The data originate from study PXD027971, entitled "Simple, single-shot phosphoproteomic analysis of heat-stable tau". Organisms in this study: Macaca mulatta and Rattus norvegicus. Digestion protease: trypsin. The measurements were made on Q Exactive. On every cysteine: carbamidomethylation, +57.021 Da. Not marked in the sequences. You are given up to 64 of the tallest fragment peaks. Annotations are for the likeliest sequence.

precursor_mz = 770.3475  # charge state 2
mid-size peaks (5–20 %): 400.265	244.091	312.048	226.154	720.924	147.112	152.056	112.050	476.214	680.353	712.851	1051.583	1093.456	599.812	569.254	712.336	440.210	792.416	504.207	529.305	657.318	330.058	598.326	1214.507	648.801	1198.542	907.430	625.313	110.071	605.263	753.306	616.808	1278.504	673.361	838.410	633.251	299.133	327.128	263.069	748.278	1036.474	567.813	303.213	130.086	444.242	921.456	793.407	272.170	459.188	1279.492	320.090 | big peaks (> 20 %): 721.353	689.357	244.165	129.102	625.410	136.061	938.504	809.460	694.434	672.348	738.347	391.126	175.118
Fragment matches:
- 147.112: y1
- 244.165: y2
- 400.265: y3
- 625.410: y5
- 792.416: y6
- 907.430: y7
- 1036.474: y8
- 648.801: y10++
- 244.091: b3
- 391.126: b4
- 504.207: b5
- 633.251: b6
- 748.278: b7
- 129.102: y1-H2O
- 130.086: y1-NH3
- 226.154: y2-H2O
- 694.434: y6-H3PO4
- 809.460: y7-H3PO4
- 938.504: y8-H3PO4
- 1051.583: y9-H3PO4
- 599.812: y10-H3PO4++
- 327.128: b4-CH4SO
- 440.210: b5-CH4SO
- 569.254: b6-CH4SO
- 1198.542: b11-H3PO4
- 1278.504: b11-H2O
- 1279.492: b11-NH3
- 476.214: a5
- 721.353: precursor-H3PO4++
- 738.347: precursor-CH4SO++
- 263.069: internal DM(ox)
- 320.090: internal GDM(ox)
Ranking:
1) AGDM(ox)LEDS(ph)PKRPK 0.99
Modified residues: oxidation on M4 and phosphorylation on S8
Calculated mass: 1538.6800 Da
Share of listed intensity explained: 58%
Cleavages seen: 9 of 12
Protein: Hepatoma-derived growth factor (Hdgf, Q8VHK7)
Residues: 158-170
Precursor neutral mass: 1538.680 Da